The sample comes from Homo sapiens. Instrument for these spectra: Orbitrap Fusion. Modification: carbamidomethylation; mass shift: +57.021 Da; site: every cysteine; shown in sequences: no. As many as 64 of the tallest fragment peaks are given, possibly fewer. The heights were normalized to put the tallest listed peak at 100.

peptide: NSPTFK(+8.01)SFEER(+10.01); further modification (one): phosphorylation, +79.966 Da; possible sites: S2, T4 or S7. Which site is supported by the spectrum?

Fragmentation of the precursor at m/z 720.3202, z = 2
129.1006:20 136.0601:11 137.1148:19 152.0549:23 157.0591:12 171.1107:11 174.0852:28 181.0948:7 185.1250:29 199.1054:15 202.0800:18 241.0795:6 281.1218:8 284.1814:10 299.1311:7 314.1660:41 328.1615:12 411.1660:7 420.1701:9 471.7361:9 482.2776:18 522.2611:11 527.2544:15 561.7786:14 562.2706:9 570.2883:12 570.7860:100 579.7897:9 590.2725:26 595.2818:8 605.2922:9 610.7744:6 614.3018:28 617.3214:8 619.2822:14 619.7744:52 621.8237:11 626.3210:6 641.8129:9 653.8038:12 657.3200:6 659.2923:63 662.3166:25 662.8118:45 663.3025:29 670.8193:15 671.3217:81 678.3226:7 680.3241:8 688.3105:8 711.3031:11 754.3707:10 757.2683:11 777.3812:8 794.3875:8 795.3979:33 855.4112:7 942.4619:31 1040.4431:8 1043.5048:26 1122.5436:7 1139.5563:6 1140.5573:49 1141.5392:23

The answer is S7, corresponding to NSPTFK(+8.01)S(+79.97)FEER(+10.01). The evidence from y5 at 757.2683 and y7 at 1040.4431 fits S7 and not T4. The signal assigned to b2 at 202.0800, y9 2+ at 619.7744 and y5 at 757.2683 is compatible with S7 and not with S2.

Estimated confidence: 99%
Fragment assignments: y9-H3PO4 2+ at 570.7860, p-H3PO4 2+ at 671.3217, y5-H3PO4 at 659.2923, y9 2+ at 619.7744, y9-H3PO4 at 1140.5573, y2 at 314.1660, y6-H3PO4 at 795.3979, y7-H3PO4 at 942.4619, y1 at 185.1250, a2 at 174.0852, y10-H3PO4 2+ at 614.3018, y4 at 590.2725, b2 at 202.0800, internal PTFK(+8.01) at 482.2776, internal PT at 199.1054, y8-H3PO4 2+ at 522.2611, p-H2O 2+ at 711.3031, internal PT-CO at 171.1107, y5 at 757.2683, internal FK(+8.01) at 284.1814, y7-H3PO4 2+ at 471.7361, y7 at 1040.4431, b3-H2O at 281.1218, b3 at 299.1311, internal PT-H2O at 181.0948, y9-H2O 2+ at 610.7744